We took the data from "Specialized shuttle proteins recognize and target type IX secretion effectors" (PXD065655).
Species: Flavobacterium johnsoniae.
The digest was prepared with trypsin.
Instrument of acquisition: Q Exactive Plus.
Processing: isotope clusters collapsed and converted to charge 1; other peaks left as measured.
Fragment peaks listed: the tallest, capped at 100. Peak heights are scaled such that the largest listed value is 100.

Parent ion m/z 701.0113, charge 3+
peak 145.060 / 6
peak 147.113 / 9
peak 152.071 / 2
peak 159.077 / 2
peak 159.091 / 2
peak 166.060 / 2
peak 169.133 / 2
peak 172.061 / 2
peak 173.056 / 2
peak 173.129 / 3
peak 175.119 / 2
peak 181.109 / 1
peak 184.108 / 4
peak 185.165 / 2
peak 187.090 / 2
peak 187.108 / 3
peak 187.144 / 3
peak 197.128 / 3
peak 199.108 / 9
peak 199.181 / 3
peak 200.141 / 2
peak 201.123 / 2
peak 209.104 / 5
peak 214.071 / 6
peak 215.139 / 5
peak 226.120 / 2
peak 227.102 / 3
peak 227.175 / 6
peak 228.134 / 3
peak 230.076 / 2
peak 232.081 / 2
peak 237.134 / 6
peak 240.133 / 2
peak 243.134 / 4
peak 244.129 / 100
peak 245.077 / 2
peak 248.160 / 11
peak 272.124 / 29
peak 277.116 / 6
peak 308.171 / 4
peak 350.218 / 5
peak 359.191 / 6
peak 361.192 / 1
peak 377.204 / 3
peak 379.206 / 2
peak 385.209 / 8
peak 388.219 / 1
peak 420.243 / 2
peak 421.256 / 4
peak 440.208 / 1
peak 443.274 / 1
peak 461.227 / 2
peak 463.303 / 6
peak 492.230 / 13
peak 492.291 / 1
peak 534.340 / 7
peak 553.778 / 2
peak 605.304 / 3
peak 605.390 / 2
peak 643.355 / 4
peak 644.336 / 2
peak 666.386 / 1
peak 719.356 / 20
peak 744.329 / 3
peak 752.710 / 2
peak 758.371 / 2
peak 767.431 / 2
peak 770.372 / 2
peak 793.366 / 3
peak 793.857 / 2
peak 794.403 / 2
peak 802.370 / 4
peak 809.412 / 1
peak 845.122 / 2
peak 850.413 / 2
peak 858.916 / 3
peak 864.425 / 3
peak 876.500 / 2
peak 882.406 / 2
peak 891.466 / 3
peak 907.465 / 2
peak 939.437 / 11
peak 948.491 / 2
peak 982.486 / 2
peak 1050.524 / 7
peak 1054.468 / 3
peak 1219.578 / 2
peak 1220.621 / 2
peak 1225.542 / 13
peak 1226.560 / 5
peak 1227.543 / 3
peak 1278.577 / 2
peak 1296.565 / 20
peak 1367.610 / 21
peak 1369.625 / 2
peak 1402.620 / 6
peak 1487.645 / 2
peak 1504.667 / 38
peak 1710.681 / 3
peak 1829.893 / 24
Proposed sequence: [Carbamidomethyl]-DVLIVHAAGNDGYNIDETK
How sure: uncertain
Alternative assignments: D[Carbamidomethyl]VLIVHAAGNDGYNIDETK (outside chance)
The site of the modification is ambiguous.
Measured neutral mass: 2100.012 Da
Fragment ions, taking the likeliest candidate:
ion	m/z
y1	147.113
y2	248.160
y3	377.204
y4	492.230
y5	605.304
y6	719.356
y7	882.406
y8	939.437
y9	1054.468
y11	1225.542
y12	1296.565
y13	1367.610
y14	1504.667
y15 2+	802.370
y16 2+	858.916
y17	1829.893
b1	173.056
b2	272.124
b3	385.209
b8	876.500
y3-H2O	359.191
y7-H2O	864.425
y8-H2O 2+	461.227
y12-H2O	1278.577
y14-NH3	1487.645
y14-NH3 2+	744.329
y15-H2O 2+	793.366
y15-NH3 2+	793.857
y16-NH3 2+	850.413
a1	145.060
a2	244.129
internal-HA-CO	181.109
internal-LI-CO	199.181
internal-NI-CO	200.141
internal-HA	209.104
internal-LI	227.175
internal-NI	228.134
internal-ND	230.076
internal-VH	237.134
internal-DE	245.077
internal-VHA	308.171
internal-IVH	350.218
internal-VHAA	379.206
internal-IVHA	421.256
internal-LIVH	463.303